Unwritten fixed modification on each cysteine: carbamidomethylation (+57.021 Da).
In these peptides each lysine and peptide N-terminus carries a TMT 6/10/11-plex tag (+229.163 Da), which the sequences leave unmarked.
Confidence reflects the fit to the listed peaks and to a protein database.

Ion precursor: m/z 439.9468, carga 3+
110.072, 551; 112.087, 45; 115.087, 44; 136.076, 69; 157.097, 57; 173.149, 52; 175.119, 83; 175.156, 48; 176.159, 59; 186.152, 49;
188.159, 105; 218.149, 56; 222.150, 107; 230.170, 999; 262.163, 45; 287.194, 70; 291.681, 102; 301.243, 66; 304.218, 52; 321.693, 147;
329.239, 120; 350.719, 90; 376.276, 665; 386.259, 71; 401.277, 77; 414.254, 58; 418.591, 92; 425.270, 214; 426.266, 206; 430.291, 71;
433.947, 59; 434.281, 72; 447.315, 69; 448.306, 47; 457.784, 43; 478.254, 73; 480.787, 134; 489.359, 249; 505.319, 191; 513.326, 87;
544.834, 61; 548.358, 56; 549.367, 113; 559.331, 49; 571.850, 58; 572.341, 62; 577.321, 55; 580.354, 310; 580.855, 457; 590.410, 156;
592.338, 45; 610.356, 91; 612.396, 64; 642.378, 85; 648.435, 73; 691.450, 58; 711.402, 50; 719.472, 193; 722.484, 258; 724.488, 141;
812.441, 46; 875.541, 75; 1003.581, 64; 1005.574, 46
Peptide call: GRPSTTLK
Estimated probability: 99%
Runners-up: -
Molecular formula: C52[13C]8H106N14[15N]2O16 | Theoretical neutral mass: 1316.8182 Da | Backbone bonds with an ion: 6 of 7 | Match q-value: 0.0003 | Observed mass: 1316.819 Da
Annotated peaks: 112.087 imm R-17, 222.150 b2^2, 230.170 whole tag, 262.163 b3-17^2, 287.194 b1, 376.276 y1, 426.266 b2-17, 433.947 prec-18^3, 434.281 prec-18^3 M+1, 489.359 y2, 590.410 y3, 610.356 b4-17, 691.450 y4, 711.402 b5-17, 812.441 b6-17, 875.541 y6

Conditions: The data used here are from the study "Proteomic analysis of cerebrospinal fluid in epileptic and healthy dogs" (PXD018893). The sample was obtained from Canis lupus familiaris. Experimental condition: material: cerebrospinal fluid. The digestion used trypsin. Data were collected on Q Exactive Plus.